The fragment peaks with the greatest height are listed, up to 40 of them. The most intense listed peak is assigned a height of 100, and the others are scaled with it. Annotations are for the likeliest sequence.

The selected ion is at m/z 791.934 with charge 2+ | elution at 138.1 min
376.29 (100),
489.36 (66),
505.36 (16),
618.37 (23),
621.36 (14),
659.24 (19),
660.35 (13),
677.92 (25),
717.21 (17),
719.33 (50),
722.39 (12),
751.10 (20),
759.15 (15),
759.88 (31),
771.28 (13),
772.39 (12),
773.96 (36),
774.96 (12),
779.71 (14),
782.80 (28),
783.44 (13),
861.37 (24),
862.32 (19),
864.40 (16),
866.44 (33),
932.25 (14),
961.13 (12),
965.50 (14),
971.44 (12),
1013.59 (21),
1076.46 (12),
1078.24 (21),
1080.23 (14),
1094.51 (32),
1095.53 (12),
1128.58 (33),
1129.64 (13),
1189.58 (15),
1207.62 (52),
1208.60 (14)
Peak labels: y1 = 376.29, y2 = 489.36, y3 = 618.37, y8^2+ = 621.36, y9^2+ = 677.92, b6 = 717.21, y4 = 719.33, parent-H2O^2+ = 782.80, b7 = 864.40, y5 = 866.44, b8 = 965.50, y6 = 1013.59, b9-H2O = 1076.46, b9 = 1094.51, b9 iso1 = 1095.53, y7 = 1128.58, y7 iso1 = 1129.64, b10-H2O = 1189.58, b10 = 1207.62, b10 iso1 = 1208.60
What it could be:
1) LDILDM(ox)FTEIK(tmt) | near certain
PTMs: oxidation on M6 and a TMT 6/10/11-plex tag on K11 | Molecular formula: C69[13C]4H120N13[15N]O22S | Share of listed intensity explained: 63% | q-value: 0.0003 | Protein match: Adenylosuccinate synthetase isozyme 2 (ADSS2, P30520) | Protein positions: 363-373 | Species: Homo sapiens | Order not shown by the fragments: L1-D2

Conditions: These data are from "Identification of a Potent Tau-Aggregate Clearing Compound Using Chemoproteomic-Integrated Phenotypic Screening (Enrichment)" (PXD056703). The sample was taken from Homo sapiens. Experimental condition: strain: SH-SY5Y; material: cell lysate; extract: streptavidin enrichment of probe-labelled proteins. The proteins were cleaved with trypsin. These are CID spectra acquired on Orbitrap Fusion Lumos. Expect fragment mass errors of up to 0.5 m/z.